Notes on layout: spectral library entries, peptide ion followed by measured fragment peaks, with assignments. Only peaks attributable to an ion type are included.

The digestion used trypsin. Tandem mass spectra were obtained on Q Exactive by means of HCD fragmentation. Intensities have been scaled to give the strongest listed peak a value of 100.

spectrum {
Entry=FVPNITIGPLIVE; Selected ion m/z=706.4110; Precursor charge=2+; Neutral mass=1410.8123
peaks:
> 102.055 6 "imm(E)"
> 120.081 24 "imm(F)"
> 130.050 8 "y1-H2O"
> 148.060 58 "y1"
> 219.149 37 "a2"
> 247.127 100 "y2"
> 268.165 21 "int IGP"
> 324.228 6 "int PLI"
> 325.187 47 "int PNI"
> 360.213 6 "y3"
> 381.249 27 "int IGPL"
> 426.234 16 "int PNIT"
> 458.237 4 "b4"
> 539.318 15 "int PNITI"
> 570.354 7 "y5"
> 571.322 14 "b5"
> 627.373 22 "y6"
> 654.359 5 "b6-H2O"
> 672.373 6 "b6"
> 740.459 6 "y7"
> 767.444 10 "b7-H2O"
> 785.457 12 "b7"
> 841.501 4 "y8"
> 842.477 16 "b8"
> 1034.590 5 "b10-H2O"
> 1052.612 18 "b10"
> 1165.691 10 "b11"
}
Chance of being right: 0.99

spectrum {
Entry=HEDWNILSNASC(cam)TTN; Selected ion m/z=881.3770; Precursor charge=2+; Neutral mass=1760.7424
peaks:
> 133.061 26 "y1"
> 217.082 14 "y2-NH3"
> 234.108 51 "y2"
> 335.156 19 "y3"
> 382.137 24 "b3"
> 495.186 22 "y4"
> 590.772 43 "b10^2"
> 682.259 31 "b5"
> 767.346 29 "a6"
> 795.340 100 "b6"
> 854.326 19 "y8"
> 908.425 80 "b7"
> 967.418 13 "y9"
> 995.455 21 "b8"
> 1109.500 18 "b9"
> 1180.539 33 "b10"
> 1267.568 23 "b11"
}
Chance of being right: 0.99